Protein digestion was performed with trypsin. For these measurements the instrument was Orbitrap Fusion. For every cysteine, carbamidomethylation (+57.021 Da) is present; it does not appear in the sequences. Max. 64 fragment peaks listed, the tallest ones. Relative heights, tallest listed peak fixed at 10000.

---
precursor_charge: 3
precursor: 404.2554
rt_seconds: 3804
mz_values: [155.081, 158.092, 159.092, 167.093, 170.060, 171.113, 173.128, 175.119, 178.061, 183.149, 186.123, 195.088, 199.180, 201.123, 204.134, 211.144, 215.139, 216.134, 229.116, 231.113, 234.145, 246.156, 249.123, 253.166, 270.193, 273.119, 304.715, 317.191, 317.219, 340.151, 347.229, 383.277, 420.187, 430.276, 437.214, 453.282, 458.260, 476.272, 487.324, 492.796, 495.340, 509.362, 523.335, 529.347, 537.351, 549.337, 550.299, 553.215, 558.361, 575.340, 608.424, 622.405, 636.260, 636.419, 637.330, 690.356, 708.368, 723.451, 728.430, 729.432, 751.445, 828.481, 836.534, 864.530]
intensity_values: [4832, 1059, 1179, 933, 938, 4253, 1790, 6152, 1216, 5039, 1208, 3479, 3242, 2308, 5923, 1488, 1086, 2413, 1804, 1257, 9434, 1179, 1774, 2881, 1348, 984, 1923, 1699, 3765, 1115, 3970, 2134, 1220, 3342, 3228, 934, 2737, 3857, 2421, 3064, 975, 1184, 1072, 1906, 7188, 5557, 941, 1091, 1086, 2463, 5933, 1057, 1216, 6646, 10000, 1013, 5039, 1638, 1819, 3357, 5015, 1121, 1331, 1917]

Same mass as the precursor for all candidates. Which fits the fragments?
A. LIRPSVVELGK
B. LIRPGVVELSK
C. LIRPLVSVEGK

Which one? B, LIRPGVVELSK. b and y ions matched: 6 for A, 11 for B and 6 for C.

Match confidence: almost certain, 99%
Identified fragments:
* 234.145 = y2
* 347.229 = y3
* 476.272 = y4
* 575.340 = y5
* 828.481 = y8
* 492.796 = y9^2
* 549.337 = y10^2
* 383.277 = b3
* 537.351 = b5
* 636.419 = b6
* 864.530 = b8
* 216.134 = y2-H2O
* 458.260 = y4-H2O
* 199.180 = a2
* 608.424 = a6
* 836.534 = a8